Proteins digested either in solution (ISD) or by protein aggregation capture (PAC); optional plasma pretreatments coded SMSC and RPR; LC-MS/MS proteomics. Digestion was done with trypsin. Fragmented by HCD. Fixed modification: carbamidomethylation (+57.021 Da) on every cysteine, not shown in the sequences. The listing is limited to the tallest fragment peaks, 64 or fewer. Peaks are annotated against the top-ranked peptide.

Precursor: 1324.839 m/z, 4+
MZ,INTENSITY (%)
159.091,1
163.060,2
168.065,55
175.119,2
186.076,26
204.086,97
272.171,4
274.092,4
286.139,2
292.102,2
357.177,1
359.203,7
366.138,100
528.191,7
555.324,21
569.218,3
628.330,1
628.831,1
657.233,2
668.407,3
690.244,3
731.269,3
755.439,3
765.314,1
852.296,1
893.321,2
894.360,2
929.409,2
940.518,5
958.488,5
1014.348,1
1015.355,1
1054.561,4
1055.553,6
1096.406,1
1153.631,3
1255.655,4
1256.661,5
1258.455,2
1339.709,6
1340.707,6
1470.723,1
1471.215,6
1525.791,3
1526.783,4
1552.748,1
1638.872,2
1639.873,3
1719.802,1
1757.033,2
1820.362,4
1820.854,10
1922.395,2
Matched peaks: none made
Leading candidate: no reliable match
Observed mass: 5295.327 Da